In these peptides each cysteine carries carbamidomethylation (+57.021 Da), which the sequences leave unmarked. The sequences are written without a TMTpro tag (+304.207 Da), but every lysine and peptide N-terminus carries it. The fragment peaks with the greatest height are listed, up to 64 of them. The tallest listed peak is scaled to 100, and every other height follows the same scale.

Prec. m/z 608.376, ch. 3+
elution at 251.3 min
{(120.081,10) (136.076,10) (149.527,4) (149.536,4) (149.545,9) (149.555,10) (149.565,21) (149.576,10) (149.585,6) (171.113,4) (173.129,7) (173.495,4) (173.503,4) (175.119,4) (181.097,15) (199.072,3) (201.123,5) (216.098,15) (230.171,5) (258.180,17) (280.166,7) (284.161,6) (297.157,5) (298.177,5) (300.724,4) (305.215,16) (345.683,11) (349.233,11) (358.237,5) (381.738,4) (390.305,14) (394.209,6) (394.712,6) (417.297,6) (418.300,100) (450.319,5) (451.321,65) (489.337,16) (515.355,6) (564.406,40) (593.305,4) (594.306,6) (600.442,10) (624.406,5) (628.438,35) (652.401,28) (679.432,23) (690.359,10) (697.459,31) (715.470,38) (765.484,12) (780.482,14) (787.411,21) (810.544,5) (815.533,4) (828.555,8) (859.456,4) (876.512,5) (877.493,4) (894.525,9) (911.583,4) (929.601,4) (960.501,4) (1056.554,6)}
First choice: LPISLTNTDLK
How sure: very strong
PTMs: only the fixed ones | Monoisotopic mass: 1822.1061 Da | Source protein: Mediator of RNA polymerase II transcription subunit 16 (Med16, Q6PGF3) | Neutral mass: 1822.106 Da | Residues whose order the peaks leave open: none
Identified fragments: y1 at 451.321, y2 at 564.406, y3 at 679.432, y4 at 780.482, y5 at 894.525, b1 at 418.300, b2 at 515.355, b3 at 628.438, b4 at 715.470, b5 at 828.555, b6 at 929.601, y4-18^2+ at 381.738, y5-18 at 876.512, y5-17 at 877.493, b4-18 at 697.459, b5-18 at 810.544, b6-18 at 911.583, a1 at 390.305, a3 at 600.442, int IS-28 at 173.129, int IS at 201.123, int TN at 216.098, int PIS-18 at 280.166, int PIS at 298.177, cleaved tag at 305.215

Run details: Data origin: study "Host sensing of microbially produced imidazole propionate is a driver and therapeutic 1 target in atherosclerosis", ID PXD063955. The specimen is from Mus musculus. Peptides were produced with trypsin as the protease. Setup: Orbitrap Fusion, HCD.